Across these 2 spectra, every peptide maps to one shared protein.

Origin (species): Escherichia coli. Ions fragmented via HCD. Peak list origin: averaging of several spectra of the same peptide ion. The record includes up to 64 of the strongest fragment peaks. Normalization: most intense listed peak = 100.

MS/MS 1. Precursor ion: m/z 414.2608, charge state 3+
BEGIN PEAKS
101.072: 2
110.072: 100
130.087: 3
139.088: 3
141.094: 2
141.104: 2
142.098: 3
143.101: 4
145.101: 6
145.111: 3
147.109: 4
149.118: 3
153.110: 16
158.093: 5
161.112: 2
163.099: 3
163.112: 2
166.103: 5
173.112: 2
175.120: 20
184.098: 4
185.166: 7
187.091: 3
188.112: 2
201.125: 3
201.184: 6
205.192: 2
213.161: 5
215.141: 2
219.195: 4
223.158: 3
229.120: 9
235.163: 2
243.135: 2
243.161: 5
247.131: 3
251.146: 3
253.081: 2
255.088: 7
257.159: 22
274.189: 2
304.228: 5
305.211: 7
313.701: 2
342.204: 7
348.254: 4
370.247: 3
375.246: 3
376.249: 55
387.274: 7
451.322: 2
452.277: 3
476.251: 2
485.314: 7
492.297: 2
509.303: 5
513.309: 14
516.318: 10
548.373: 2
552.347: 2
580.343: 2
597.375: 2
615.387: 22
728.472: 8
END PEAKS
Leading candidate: [iTRAQ8plex]-AHIVELVR, confident, 99%
Assignments: Imm-H at 110.07, b1 at 376.25, y5 at 615.39, b2^2 at 257.16, y1 at 175.12, b2 at 513.31, y4 at 516.32, internal-VE at 229.12, y6 at 728.47, a2 at 485.31, whole tag at 305.21, internal-IV-28 at 185.17, internal-IVE at 342.20, y3 at 387.27, y1-17 at 158.09, internal-IV at 213.16, a1 at 348.25, internal-VE-28 at 201.13, y3-17 at 370.25, b3^2 at 313.70, internal-EL-28 at 215.14, internal-EL at 243.14, y2 at 274.19, y5-18 at 597.38

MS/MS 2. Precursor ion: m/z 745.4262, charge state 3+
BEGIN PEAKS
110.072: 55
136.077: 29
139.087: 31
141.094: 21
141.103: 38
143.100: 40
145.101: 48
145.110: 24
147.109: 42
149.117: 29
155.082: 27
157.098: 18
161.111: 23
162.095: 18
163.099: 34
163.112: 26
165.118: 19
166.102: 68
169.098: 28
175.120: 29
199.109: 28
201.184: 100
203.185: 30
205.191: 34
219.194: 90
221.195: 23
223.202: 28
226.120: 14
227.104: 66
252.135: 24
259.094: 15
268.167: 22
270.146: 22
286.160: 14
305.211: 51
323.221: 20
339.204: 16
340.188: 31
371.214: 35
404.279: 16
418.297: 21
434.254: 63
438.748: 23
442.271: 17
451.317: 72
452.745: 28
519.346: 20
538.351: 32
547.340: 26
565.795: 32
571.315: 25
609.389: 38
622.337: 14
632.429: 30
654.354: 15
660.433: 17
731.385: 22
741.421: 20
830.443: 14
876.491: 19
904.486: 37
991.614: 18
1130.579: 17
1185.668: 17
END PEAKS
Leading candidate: [iTRAQ8plex]-EHLGYPELPATIASK[iTRAQ8plex], confident, 99%
Assignments: y1 at 451.32, b1 at 434.25, Imm-H at 110.07, whole tag at 305.21, y3 at 609.39, b5 at 904.49, b4^2 at 371.21, y2 at 538.35, b7^2 at 565.80, internal-PEL at 340.19, Imm-Y at 136.08, b5^2 at 452.75, b2 at 571.32, internal-PAT-18 at 252.14, internal-PAT at 270.15, b4 at 741.42, a5 at 876.49, y7 at 991.61, b7 at 1130.58, b2^2 at 286.16, b8^2 at 622.34

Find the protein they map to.
Glutamate 5-kinase (proB, P0A7B5).

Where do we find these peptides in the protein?
AHIVELVR (26-33), EHLGYPELPATIASK (58-72).

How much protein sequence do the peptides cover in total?
6% (23 of 367 residues).